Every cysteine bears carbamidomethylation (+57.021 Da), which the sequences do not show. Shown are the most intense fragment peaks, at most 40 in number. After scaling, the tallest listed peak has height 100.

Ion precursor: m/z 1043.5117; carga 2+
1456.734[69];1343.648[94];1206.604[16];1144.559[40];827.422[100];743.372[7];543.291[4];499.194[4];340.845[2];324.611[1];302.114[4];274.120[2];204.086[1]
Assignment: DWSQLLAQTTDPTFFTSK (90%)
Mods: none
Chemical formula: C95H140N22O31
Mass error: +1.6 ppm
Explained intensity: 93%
Bond coverage: 5 of 17
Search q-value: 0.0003
Precursor neutral mass: 2085.009 Da
Residues whose order the peaks leave open: D1-W2, S3-L5, A7-T10, P12-K18
Ions assigned: 827.422 y7 | 1343.648 y12 | 1456.734 y13 | 302.114 b2 | 743.372 b6 | 1144.559 b10 | 499.194 b4-H2O | 274.120 a2

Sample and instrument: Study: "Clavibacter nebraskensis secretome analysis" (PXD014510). This one is from Clavibacter nebraskensis NCPPB 2581. Conditions of this sample: material: bacterial secretome; strain: DOAB232 (weakly aggressive); medium: tomato xylem sap (non-host). Peptides were generated by digestion with trypsin. Mass spectrometer used: Q Exactive.